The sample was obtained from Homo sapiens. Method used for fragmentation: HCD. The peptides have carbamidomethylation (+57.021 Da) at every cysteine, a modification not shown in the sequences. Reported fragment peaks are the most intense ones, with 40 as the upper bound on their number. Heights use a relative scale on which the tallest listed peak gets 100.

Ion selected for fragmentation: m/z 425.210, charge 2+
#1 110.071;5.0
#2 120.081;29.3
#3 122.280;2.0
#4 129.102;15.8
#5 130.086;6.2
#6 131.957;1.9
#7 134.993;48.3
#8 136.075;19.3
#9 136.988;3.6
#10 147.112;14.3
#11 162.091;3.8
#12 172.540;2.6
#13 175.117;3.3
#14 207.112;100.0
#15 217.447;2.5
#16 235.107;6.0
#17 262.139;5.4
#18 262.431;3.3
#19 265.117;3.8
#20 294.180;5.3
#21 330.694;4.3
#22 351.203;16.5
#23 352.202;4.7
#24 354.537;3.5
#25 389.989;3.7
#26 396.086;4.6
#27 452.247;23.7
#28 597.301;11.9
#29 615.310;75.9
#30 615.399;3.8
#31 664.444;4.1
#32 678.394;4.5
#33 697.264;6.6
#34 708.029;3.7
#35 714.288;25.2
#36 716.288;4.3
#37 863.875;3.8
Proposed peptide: SFYTGFK [very strong]
Chemical formula: C42H56N8O11
Intensity explained: 67%
Backbone bonds with an ion: 5 of 6
From protein: Zinc finger protein 462 (ZNF462, Q96JM2)
Protein positions: 2226-2232
Assigned peaks: 120.081 [Imm-F], 129.102 [y1-H2O], 130.086 [y1-NH3], 136.075 [Imm-Y], 147.112 [y1], 207.112 [a2], 235.107 [b2], 265.117 [int(YT)], 294.180 [y2], 351.203 [y3], 452.247 [y4], 597.301 [y5-H2O], 615.310 [y5]